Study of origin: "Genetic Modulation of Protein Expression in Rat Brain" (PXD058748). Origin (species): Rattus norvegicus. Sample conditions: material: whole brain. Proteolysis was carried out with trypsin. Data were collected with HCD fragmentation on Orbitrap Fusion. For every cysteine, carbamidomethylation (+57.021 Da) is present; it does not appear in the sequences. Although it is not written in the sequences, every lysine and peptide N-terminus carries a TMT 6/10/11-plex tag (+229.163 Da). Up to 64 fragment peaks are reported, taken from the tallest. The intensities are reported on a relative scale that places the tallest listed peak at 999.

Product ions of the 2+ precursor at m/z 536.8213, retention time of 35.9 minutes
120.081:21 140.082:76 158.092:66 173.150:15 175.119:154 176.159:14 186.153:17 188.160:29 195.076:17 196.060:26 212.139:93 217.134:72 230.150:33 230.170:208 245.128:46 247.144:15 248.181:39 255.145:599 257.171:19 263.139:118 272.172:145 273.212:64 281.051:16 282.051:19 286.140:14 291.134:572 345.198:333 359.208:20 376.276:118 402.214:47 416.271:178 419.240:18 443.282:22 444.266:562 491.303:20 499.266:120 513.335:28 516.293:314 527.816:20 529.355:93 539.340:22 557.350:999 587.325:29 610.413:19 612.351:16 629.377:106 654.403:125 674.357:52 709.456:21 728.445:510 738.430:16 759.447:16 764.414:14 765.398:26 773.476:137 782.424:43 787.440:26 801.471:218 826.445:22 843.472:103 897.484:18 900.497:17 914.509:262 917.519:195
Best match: DVIPFPR
Confidence: 0.99
Not ruled out: -
Molecular formula: C48[13C]4H82N11[15N]O12 | Mass error: +0.1 ppm | Intensity explained: 69% | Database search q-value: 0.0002 | Measured neutral mass: 1071.628 Da
Interpreted peaks:
175.119,y1
272.172,y2
419.240,y3
516.293,y4
629.377,y5
728.445,y6
345.198,b1
444.266,b2
557.350,b3
654.403,b4
801.471,b5
158.092,y1-17
255.145,y2-17
402.214,y3-17
499.266,y4-17
612.351,y5-17
539.340,b3-18
416.271,a2
529.355,a3
773.476,a5
527.816,p-18^2
217.134,internal PF-28
245.128,internal PF
120.081,Imm-F
230.170,tag ion